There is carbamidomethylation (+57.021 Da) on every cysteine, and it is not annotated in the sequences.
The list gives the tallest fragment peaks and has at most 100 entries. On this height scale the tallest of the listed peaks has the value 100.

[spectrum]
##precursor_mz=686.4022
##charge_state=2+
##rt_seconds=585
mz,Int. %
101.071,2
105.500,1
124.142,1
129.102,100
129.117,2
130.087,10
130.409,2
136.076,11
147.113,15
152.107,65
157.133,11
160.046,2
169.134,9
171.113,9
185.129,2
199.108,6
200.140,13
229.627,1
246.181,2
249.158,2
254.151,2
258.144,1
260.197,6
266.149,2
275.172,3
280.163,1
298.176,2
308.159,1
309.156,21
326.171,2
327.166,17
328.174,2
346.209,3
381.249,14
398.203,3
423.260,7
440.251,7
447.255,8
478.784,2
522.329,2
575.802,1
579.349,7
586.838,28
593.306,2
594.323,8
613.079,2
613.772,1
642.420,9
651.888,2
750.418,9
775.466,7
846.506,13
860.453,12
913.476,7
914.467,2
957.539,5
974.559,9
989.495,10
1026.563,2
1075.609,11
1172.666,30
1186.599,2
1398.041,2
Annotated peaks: 147.11 [y1] | 260.20 [y2] | 423.26 [y3] | 522.33 [y4] | 579.35 [y5] | 775.47 [y6] | 846.51 [y7] | 974.56 [y8] | 1075.61 [y9] | 1172.67 [y10] | 586.84 [y10++] | 200.14 [b2] | 129.10 [y1-H2O] | 130.09 [y1-NH3] | 957.54 [y8-NH3] | 280.16 [b3-NH3] | 309.16 [internal PTQ-H2O] | 327.17 [internal PTQ] | 398.20 [internal PTQA] | 594.32 [internal PTQAK[+68.0262]] | 101.07 [imm Q] | 136.08 [imm Y]
Proposed peptides:
#1 AKPTQAK[+68.0262]GVYIK (99%)
Modified residues: crotonylation on K7
Chemical formula: C64H106N16O17
Calculated mass: 1370.7922 Da
Bonds covered: 10 of 11
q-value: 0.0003
Source protein: Large ribosomal subunit protein uL1 (rplA, P0A7L2)
Protein's organism: Escherichia coli
Observed mass: 1370.790 Da

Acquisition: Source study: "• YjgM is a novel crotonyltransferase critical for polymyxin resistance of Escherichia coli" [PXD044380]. Sample source (organism): Escherichia coli. Digestion of the proteins employed trypsin. Instrument used: Q Exactive. Fragmentation used: HCD.